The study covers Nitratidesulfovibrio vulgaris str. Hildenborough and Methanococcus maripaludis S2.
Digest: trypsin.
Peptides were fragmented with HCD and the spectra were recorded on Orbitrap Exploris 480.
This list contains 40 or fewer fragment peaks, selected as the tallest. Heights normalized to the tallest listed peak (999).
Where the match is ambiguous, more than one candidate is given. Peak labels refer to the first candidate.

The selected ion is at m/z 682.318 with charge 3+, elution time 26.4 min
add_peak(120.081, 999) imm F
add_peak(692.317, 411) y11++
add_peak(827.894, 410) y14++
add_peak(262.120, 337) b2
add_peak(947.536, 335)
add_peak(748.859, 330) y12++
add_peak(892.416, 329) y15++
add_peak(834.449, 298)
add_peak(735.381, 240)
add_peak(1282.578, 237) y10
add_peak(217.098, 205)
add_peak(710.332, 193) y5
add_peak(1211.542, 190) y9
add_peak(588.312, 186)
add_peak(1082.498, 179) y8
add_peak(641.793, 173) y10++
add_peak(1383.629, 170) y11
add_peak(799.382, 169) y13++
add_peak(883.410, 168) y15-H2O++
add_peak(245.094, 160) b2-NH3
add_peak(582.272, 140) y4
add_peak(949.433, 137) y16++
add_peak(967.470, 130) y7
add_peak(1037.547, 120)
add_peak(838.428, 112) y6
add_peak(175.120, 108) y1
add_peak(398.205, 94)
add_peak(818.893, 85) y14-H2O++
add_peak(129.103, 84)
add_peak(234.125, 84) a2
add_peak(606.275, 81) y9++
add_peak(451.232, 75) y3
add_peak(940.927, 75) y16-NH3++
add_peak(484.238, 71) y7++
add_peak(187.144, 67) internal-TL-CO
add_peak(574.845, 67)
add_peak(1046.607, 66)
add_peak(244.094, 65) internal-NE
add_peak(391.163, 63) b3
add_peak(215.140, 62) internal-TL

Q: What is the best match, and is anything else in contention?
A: FNEGTLTAEDEKQMFER
Chance of being right: 99%

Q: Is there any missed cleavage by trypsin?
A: 1 altogether: after K12.

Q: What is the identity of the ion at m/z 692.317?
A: That's y11++ at m/z 692.317, in other words the last 11 residues (TAEDEKQMFER), charge 2+.